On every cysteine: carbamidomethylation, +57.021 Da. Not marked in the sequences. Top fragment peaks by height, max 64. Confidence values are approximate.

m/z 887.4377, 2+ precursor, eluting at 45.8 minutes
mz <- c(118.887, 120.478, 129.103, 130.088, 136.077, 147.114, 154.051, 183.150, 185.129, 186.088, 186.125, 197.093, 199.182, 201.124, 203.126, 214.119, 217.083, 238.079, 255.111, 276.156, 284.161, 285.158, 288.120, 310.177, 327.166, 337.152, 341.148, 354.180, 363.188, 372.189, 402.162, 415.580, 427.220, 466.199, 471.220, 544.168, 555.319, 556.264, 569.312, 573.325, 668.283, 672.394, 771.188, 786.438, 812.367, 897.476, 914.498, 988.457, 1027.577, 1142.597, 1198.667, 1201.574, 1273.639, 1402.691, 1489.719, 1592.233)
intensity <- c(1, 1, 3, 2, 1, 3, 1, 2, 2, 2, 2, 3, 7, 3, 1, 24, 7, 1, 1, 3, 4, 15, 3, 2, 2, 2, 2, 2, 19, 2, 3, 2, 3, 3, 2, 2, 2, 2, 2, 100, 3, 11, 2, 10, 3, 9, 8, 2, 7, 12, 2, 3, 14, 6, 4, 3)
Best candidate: VNASEMDIQNVPLSEK, probability 99%
PTMs: none
Theoretical neutral mass: 1772.8615 Da
Bond coverage: 13 of 15
Protein match: Protein Mis18-beta (OIP5, O43482)
Location: 180-195
Organism: Homo sapiens
Annotation: {"y5": 573.325, "b2": 214.119, "y3": 363.188, "b3": 285.158, "y11": 1273.639, "y10": 1142.597, "y6": 672.394, "y7": 786.438, "y8-NH3": 897.476, "y8": 914.498, "y9": 1027.577, "SE internal": 217.083, "y12": 1402.691, "y13": 1489.719, "NASE internal": 402.162, "PLSE internal": 427.220, "b2-NH3": 197.093, "LS internal": 201.124, "y1-H2O": 129.103, "y1": 147.114, "ASE internal": 288.120, "y2": 276.156, "NA internal": 186.088, "y1-NH3": 130.088, "y5-H2O": 555.319, "b4-H2O": 354.180, "b4": 372.189, "DIQN internal": 471.220, "a2": 186.125}

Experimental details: The sample comes from Homo sapiens. Fragmentation was done with HCD.